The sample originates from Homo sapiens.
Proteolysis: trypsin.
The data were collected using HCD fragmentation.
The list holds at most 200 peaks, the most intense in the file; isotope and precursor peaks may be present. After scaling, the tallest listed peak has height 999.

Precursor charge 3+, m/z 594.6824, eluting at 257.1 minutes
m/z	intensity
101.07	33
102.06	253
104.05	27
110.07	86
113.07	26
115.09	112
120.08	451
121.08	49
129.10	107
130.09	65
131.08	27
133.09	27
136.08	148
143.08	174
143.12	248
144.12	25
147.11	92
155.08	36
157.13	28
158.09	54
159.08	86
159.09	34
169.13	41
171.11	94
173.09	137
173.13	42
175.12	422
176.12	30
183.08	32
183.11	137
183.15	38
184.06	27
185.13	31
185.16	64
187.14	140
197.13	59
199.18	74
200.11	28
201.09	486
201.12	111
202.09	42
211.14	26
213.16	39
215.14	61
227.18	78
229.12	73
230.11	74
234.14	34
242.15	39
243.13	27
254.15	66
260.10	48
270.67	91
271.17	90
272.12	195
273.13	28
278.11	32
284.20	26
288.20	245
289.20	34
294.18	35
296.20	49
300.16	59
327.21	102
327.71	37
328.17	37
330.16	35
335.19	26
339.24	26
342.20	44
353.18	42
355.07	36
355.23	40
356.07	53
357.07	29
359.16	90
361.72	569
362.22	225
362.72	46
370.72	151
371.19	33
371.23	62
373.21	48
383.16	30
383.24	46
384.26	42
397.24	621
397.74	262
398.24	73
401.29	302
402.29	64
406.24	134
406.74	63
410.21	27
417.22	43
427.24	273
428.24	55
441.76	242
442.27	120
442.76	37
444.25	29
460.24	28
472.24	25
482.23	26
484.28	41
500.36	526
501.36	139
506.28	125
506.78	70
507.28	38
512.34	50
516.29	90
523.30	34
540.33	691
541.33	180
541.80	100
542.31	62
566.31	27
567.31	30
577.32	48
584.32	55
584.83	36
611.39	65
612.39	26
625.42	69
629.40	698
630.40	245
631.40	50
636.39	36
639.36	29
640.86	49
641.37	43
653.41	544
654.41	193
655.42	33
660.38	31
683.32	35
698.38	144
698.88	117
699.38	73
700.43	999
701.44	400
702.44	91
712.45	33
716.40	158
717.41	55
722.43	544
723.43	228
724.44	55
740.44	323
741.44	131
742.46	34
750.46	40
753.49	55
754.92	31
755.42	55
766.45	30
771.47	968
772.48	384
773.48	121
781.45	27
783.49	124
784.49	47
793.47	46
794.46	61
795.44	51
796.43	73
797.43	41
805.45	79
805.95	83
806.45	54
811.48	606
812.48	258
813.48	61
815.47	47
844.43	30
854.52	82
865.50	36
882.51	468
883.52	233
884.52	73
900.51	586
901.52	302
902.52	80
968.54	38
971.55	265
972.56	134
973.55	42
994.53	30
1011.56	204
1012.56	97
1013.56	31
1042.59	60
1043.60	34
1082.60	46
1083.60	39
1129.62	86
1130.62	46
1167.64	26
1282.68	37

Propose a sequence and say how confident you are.
(carb)-RQVLLSAAEAAEVILR
Estimated confidence: almost certain, 99%

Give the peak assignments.
imm(Q) 101.07, imm(E) 102.06, int. AA-CO 115.09, int. SA-CO 131.08, int. AA 143.08, y1-NH3 158.09, int. SA 159.08, int. AE-CO 173.09, int. LS-CO 173.13, y1 175.12, y1 13C 176.12, int. AE-H2O 183.08, int. LS-H2O 183.11, int. VL-CO 185.16, int. LL-CO 199.18, b1 200.11, int. AE 201.09, int. LS 201.12, int. AE 13C 202.09, int. VL 213.16, int. LL 227.18, int. EV 229.12, int. SAA 230.11, b4²⁺ 270.67, y2-NH3 271.17, int. AAE 272.12, int. AAE 13C 273.13, y2 288.20, y2 13C 289.20, int. AEV 300.16, b5²⁺ 327.21, b5²⁺ 13C 327.71, b2 328.17, y6-NH3²⁺ 342.20, int. SAAE 359.16, b6-H2O²⁺ 361.72, b6-H2O²⁺ 13C 362.22, b6-H2O²⁺ 13C2 362.72, b6²⁺ 370.72, int. AAEV 371.19, y3-NH3 384.26, b7-H2O²⁺ 397.24, b7-H2O²⁺ 13C 397.74, b7-H2O²⁺ 13C2 398.24, y3 401.29, y3 13C 402.29, b7²⁺ 406.24, b7²⁺ 13C 406.74, b3-NH3 410.21, b3 427.24, b3 13C 428.24, b8²⁺ 441.76, b8²⁺ 13C 442.27, b8²⁺ 13C2 442.76, y4 500.36, y4 13C 501.36, b9²⁺ 506.28, b9²⁺ 13C 506.78, b9²⁺ 13C2 507.28, b4-NH3 523.30, b4 540.33, b4 13C 541.33, b10²⁺ 541.80, b10²⁺ 13C 542.31, b11²⁺ 577.32, y5-H2O 611.39, y5-H2O 13C 612.39, a5 625.42, y5 629.40, y5 13C 630.40, y5 13C2 631.40, b5-NH3 636.39, b5 653.41, b5 13C 654.41, b5 13C2 655.42, y6 700.43, y6 13C 701.44, y6 13C2 702.44, a6 712.45, b6-H2O 722.43, b6-H2O 13C 723.43, b6-H2O 13C2 724.44, b6 740.44, b6 13C 741.44, y7 771.47, y7 13C 772.48, y7 13C2 773.48, a7 783.49, a7 13C 784.49, b7-H2O 793.47, b7-NH3 794.46, b7 811.48, b7 13C 812.48, b7 13C2 813.48, a8 854.52, b8 882.51, b8 13C 883.52, b8 13C2 884.52, y8 900.51, y8 13C 901.52, y8 13C2 902.52, y9 971.55, y9 13C 972.56, y9 13C2 973.55, b9-NH3 994.53, b9 1011.56, b9 13C 1012.56, b9 13C2 1013.56, y10 1042.59, y10 13C 1043.60, b10 1082.60, b10 13C 1083.60, y11 1129.62, y11 13C 1130.62, b12 1282.68

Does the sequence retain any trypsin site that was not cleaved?
Missed sites: 1, after R1.

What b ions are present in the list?
b1, b2, b3, b4, b5, b6, b7, b8, b9, b10, b11 and b12.

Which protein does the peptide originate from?
T-complex protein 1 subunit beta (CCT2, P78371), residues 501 to 516.

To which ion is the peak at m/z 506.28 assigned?
The ion at m/z 506.28 is b9²⁺, corresponding to the first 9 residues (RQVLLSAAE), charge 2+.